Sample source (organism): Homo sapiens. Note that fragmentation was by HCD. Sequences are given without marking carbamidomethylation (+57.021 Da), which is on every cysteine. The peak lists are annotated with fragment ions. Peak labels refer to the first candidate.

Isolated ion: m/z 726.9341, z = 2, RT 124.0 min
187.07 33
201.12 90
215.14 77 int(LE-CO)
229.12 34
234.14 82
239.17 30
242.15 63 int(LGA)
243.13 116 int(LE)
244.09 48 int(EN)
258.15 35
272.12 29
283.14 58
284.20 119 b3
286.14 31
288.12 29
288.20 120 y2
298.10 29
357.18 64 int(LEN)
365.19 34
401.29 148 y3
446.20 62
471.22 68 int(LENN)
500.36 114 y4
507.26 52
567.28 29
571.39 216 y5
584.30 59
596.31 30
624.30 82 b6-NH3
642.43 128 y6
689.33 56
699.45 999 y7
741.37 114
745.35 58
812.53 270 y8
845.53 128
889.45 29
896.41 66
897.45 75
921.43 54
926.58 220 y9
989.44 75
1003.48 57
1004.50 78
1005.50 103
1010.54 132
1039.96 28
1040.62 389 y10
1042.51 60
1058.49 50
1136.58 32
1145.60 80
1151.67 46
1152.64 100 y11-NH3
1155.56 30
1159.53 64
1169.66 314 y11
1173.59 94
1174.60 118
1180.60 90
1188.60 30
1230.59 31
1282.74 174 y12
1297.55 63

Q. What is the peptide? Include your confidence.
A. AVLENNLGAAVLRI 99%

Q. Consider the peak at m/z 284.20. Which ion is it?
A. You are looking at b3 at m/z 284.20, which corresponds to the first 3 residues (AVL), charge 1+.

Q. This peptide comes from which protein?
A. Methionine adenosyltransferase 2 subunit beta (MAT2B, Q9NZL9), residues 169 to 182.